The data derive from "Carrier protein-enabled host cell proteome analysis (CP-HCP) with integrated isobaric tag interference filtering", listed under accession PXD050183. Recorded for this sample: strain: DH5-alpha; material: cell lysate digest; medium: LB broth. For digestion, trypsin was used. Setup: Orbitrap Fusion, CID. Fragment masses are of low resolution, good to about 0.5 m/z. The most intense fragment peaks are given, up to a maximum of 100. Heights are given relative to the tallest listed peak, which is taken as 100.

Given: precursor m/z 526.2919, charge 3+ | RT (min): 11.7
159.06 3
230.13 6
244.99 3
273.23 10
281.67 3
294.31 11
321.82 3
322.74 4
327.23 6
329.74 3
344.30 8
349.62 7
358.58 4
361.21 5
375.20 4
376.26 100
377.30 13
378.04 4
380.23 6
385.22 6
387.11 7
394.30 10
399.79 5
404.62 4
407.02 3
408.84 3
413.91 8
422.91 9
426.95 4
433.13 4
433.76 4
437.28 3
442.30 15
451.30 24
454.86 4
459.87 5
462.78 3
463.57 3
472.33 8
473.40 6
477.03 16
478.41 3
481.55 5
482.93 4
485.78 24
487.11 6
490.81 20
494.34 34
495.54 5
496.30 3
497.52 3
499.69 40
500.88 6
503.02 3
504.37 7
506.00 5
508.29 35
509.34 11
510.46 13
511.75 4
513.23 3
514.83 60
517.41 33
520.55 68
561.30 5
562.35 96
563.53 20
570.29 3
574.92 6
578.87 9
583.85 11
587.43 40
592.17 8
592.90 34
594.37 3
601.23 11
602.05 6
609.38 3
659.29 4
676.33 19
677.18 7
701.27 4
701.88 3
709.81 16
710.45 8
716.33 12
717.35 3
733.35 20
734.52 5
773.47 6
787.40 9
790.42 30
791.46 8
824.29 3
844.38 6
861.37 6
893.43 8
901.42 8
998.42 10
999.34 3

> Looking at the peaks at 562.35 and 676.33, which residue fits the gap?
Measured gap 113.98 versus residue mass 114.04: a match to asparagine (N).

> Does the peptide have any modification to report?
Yes, this peptide carries a TMT 6/10/11-plex tag on K2 and a TMT 6/10/11-plex tag on K10.

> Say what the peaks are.
159.06 imm W, 294.31 b3++, 376.26 y1+, 377.30 y1+ 13C, 394.30 b5++, 413.91 b6-H2O++, 422.91 b6++, 442.30 b7-H2O++, 451.30 b7++, 472.33 b2+, 499.69 b8-H2O++ or b8-NH3++, 508.29 b8++, 520.55 precursor-H2O+++, 562.35 y2+, 563.53 y2+ 13C, 570.29 b3-NH3+, 587.43 b3+, 601.23 b9++, 676.33 y3+, 677.18 y3+ 13C, 716.33 b4+, 717.35 b4+ 13C, 733.35 y4+, 734.52 y4+ 13C, 787.40 b5+, 790.42 y5+, 791.46 y5+ 13C, 844.38 b6+, 861.37 y6+, 901.42 b7+, 998.42 b8-NH3+, 999.34 b8-NH3+ 13C

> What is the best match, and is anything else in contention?
1. NK(tmt)DEAGGNWK(tmt) (firm)

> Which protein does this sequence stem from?
UPF0337 protein YjbJ (yjbJ, P68207), residues 2 to 11.

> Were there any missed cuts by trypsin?
The number of missed sites is 1: after K2.

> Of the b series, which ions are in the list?
b2, b3, b4, b5, b6, b7, b8 and b9.